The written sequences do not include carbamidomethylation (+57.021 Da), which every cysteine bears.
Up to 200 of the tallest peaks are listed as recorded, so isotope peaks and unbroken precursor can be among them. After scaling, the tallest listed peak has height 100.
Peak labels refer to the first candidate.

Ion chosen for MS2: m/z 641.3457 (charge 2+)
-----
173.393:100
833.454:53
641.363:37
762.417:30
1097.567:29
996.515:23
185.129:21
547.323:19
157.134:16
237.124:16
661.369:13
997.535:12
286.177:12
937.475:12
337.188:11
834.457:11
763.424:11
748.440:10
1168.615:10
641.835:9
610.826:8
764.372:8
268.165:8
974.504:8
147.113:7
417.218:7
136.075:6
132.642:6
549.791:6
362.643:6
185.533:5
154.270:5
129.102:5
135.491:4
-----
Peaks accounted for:
- y(1)-H2O, 129.102
- imm(Y), 136.075
- y(1), 147.113
- a(2), 157.134
- b(2), 185.129
- b(3)-H2O, 268.165
- b(3), 286.177
- y(2), 337.188
- y(4), 547.323
- y(5), 661.369
- y(6), 762.417
- y(6) M+1, 763.424
- y(7), 833.454
- y(7) M+1, 834.457
- y(8), 996.515
- y(9), 1097.567
Top hit: LATYATNPLW[Trp->Kynurenin]K (confidence 90%)
Elemental formula: C60H92N14O17
Theoretical neutral mass: 1280.6765 Da
Precursor error: +0.3 ppm
Explained intensity: 51%
Taxon: Ferrimicrobium acidiphilum
Measured neutral mass: 1280.677 Da

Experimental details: Source species: Ferrimicrobium acidiphilum DSM 19497. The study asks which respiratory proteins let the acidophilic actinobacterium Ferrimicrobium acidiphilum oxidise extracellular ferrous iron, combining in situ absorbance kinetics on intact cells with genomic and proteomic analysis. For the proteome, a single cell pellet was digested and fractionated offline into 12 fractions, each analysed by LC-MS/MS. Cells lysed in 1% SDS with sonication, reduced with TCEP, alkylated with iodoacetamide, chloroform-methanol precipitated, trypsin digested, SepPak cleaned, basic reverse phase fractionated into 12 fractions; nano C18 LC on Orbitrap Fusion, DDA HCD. The sample: run type: fraction series; strain: DSM 19497; material: cells; fraction: basic reverse phase fraction 01. Protease: trypsin. Acquired on Orbitrap Fusion with HCD.